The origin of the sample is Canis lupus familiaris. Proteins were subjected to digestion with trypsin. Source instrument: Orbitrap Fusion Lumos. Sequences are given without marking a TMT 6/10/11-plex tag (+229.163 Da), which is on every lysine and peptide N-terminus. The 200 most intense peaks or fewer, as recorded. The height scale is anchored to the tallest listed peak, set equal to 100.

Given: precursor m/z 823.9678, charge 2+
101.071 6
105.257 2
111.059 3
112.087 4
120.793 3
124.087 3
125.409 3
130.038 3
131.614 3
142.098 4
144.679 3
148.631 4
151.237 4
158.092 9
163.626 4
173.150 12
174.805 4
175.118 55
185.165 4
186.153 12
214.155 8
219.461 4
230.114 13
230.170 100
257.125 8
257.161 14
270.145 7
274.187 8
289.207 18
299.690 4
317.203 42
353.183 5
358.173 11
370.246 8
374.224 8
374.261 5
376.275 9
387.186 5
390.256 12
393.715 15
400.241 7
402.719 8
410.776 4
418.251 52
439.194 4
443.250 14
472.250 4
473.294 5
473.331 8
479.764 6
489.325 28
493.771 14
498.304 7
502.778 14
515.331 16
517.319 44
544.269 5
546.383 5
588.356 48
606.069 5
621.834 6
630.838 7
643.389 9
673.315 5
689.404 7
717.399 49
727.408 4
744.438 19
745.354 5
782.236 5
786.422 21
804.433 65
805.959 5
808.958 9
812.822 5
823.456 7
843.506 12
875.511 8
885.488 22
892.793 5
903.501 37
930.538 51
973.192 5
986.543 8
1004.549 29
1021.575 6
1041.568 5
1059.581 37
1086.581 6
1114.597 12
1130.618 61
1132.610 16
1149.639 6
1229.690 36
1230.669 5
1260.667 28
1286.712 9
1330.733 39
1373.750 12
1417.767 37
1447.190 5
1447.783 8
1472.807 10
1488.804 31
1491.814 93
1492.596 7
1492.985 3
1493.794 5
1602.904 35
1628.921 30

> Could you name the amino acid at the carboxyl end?
R (arginine).

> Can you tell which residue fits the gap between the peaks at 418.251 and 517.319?
The gap equals 99.068 and corresponds to valine (V), which has a residue mass of 99.068.

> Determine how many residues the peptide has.
It contains 13 residues.

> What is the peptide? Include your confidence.
STVAESVTQQIVR
Match probability: 99%
Runners-up: none

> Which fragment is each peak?
101.071 = imm(Q), 112.087 = imm(R-NH3), 158.092 = y1-NH3, 175.118 = y1, 230.114 = TQ internal, 230.170 = tag ion, 257.125 = QQ internal, 257.161 = y2-NH3, 274.187 = y2, 289.207 = a1, 317.203 = b1, 358.173 = TQQ internal, 370.246 = y3-NH3, 387.186 = VAES internal, 390.256 = a2, 400.241 = b2-H2O, 418.251 = b2, 489.325 = a3, 498.304 = y4-NH3, 515.331 = y4, 517.319 = b3, 588.356 = b4, 643.389 = y5, 689.404 = a5, 717.399 = b5, 727.408 = y6-NH3, 744.438 = y6, 786.422 = b6-H2O, 804.433 = b6, 843.506 = y7, 875.511 = a7, 885.488 = b7-H2O, 903.501 = b7, 930.538 = y8, 986.543 = b8-H2O, 1004.549 = b8, 1041.568 = y9-H2O, 1059.581 = y9, 1114.597 = b9-H2O, 1130.618 = y10, 1132.610 = b9, 1229.690 = y11, 1260.667 = b10, 1330.733 = y12, 1373.750 = b11, 1472.807 = b12

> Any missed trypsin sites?
Zero missed sites.

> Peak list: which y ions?
y1, y2, y4, y5, y6, y7, y8, y9, y10, y11 and y12.

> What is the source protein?
Active regulator of SIRT1 (A0A8C0Q5V8), residues 202 to 214 (other genes whose proteins hold it: 1).

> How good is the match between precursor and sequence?
The expected m/z is 823.9674, making the error +0.5 ppm.